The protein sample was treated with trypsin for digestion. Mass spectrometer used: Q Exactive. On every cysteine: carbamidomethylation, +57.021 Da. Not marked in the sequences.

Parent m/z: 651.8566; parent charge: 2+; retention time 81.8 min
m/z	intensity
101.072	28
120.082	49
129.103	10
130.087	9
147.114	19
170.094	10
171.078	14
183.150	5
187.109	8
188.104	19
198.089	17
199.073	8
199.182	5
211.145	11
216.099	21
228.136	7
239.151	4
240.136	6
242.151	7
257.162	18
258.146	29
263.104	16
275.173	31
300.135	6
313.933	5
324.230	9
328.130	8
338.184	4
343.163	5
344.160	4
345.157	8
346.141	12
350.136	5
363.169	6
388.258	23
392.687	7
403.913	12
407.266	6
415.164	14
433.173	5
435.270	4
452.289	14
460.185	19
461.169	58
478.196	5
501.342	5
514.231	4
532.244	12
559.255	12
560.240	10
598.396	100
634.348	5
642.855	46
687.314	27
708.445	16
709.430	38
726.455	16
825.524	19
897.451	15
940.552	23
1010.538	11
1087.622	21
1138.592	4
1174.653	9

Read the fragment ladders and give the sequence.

Precursor m/z = 651.8566, charge = 2+, neutral mass = 1301.699 Da.

The y ladder begins at 19.018 (water plus a proton) and is read from the C-terminus:
y1 147.114: +128.096 = K
y2 275.173: +128.059 = Q
y3 388.258: +113.085 = L/I
y4 501.342: +113.084 = L/I
y5 598.396: +97.054 = P
y6 726.455: +128.059 = Q
y7 825.524: +99.069 = V
y8 940.552: +115.028 = D
y9 1087.622: +147.070 = F
y10 1174.653: +87.031 = S
Remainder from the last y ion to MH+: 128.05 = Q

b-ion series, N-terminus onward, starting at 1.007 (a proton):
b2 216.099: +215.092 = a gap that fits N + T, or Q + S (order open)
b3 363.169: +147.070 = F
b4 478.196: +115.027 = D

Match = QSFDVQPLIQK, mass (calc.) = 1301.698 Da. These steps cannot tell L from I.

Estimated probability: 99%
Fragment ions:
a1 101.072
immonium F 120.082
y1-H2O 129.103
y1-NH3 130.087
y1 147.114
internal PL-CO 183.150
a2 188.104
b2-H2O 198.089
b2-NH3 199.073
internal PL 211.145
b2 216.099
internal VQ 228.136
internal IQ 242.151
y2-H2O 257.162
y2-NH3 258.146
internal FD 263.104
y2 275.173
internal PLI 324.230
internal DVQ 343.163
b3-H2O 345.157
b3-NH3 346.141
internal SFD 350.136
b3 363.169
y3 388.258
internal QPLI 452.289
b4-H2O 460.185
b4-NH3 461.169
b4 478.196
y4 501.342
b5-H2O 559.255
b5-NH3 560.240
y5 598.396
parent-H2O²⁺ 642.855
b6-H2O 687.314
y6-NH3 709.430
y6 726.455
y7 825.524
b8-H2O 897.451
y8 940.552
b9-H2O 1010.538
y9 1087.622
b10-H2O 1138.592
y10 1174.653